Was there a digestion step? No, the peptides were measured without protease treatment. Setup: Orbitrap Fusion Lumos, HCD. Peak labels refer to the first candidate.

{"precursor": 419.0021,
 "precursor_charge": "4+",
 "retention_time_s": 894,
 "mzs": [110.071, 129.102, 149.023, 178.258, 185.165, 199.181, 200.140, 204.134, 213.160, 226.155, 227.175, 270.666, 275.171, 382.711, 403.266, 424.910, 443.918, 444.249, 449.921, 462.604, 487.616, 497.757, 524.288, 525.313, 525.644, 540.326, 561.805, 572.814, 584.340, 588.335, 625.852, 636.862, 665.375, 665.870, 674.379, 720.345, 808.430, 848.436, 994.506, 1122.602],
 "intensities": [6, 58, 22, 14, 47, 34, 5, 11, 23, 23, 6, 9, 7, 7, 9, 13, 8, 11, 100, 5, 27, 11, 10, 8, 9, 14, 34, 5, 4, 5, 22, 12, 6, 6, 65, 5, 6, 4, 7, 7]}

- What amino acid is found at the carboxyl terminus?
  G (glycine).

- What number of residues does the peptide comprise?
  15 residues in total.

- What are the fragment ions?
  204.134 (y2 +KG); 275.171 (y3 +A); 403.266 (y4 +K); 540.326 (y5 +H); 270.666 (y5^2+); 382.711 (y7^2+ +SH); 994.506 (y9 +TE); 497.757 (y9^2+); 1122.602 (y10 +K); 561.805 (y10^2+); 625.852 (y11^2+ +K); 674.379 (y12^2+ +P); 449.921 (y12^3+); 487.616 (y13^3+ +L); 525.313 (y14^3+ +L); 213.160 (b2 +VL); 665.375 (y12-H2O^2+); 665.870 (y12-NH3^2+); 185.165 (a2); 199.181 (int LL-CO); 200.140 (int KA); 226.155 (int PK); 227.175 (int LL); 584.340 (int PKKTE); 110.071 (immonium H); 525.644 (y14^3+ iso1)

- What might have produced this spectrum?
  VLLPKKTESHHKAKG
Match probability: 0.99

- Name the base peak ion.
  Ion: y12^3+. m/z: 449.921. Corresponds to the last 12 residues (PKKTESHHKAKG), charge 3+.

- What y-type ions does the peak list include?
  y2, y3, y4, y5, y7, y9, y10, y11, y12, y13 and y14.

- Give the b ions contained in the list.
  b2.